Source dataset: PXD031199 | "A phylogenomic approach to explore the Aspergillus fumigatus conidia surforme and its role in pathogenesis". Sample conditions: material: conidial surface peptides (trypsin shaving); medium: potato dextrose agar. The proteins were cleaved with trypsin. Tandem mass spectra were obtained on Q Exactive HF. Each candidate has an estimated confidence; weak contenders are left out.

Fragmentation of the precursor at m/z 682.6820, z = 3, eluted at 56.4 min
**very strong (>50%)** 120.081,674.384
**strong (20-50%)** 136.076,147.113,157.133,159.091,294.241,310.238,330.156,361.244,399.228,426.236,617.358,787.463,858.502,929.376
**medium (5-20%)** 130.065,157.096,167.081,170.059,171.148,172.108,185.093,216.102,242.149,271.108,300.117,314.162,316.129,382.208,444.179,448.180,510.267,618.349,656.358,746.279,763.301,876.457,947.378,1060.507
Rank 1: WEGFGADPSLQAIGGAQTIK [very likely]
Mods: none
Error: +1.2 ppm
Intensity explained: 55%
Bond coverage: 9 of 19
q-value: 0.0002
Observed mass: 2045.024 Da
Order not fixed by the main ion series: W1-E2, G3-D7, P8-S9, L10-Q11, G15-Q17, T18-I19
Labelled peaks: imm F 120.08; y1 147.11; internal-PS-CO 157.10; imm W 159.09; internal-PS-H2O 167.08; internal-PS 185.09; internal-LQ 242.15; internal-DPS 300.12; b2 316.13; y3 361.24; internal-PSLQ 426.24; y6 617.36; y7 674.38; b7 763.30; y8 787.46; y9 858.50; b9-H2O 929.38; b9 947.38